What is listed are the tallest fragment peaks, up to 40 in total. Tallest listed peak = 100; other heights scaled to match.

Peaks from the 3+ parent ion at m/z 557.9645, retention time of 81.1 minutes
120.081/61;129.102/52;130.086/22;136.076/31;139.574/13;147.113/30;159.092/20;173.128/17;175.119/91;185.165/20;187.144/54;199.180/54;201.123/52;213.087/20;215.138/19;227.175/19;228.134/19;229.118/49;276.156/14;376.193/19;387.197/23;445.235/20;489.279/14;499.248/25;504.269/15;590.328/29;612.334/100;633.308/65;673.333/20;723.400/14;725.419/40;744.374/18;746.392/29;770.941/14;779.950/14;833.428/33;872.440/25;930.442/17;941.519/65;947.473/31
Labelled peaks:
| m/z | ion |
|---|---|
| 129.102 | y1-H2O |
| 130.086 | y1-NH3 |
| 147.113 | y1 |
| 276.156 | y2 |
| 499.248 | b5 |
| 504.269 | y4 |
| 612.334 | b6 |
| 633.308 | y5 |
| 725.419 | b7 |
| 746.392 | y6 |
| 833.428 | y7 |
| 930.442 | y8-NH3 |
| 947.473 | y8 |
Match: KPSGELLNSLEDLEK
Reliability: firm
Mods: none; Precursor mass error: -0.6 ppm; Share of listed intensity explained: 37%; Bonds covered: 9 of 14; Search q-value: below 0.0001; Source protein: Vacuolar protein sorting 13 homolog A (VPS13A, F1MM35); Location: 377-391; Stretches of unproven order: K1-E5, D12-L13

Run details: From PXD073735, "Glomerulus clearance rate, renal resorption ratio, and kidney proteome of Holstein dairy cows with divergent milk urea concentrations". This one is from Bos taurus. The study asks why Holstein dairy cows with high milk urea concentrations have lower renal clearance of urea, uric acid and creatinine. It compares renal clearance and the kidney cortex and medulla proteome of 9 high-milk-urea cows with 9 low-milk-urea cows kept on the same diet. Enzyme used for proteolysis: trypsin. The instrument used was Q Exactive HF.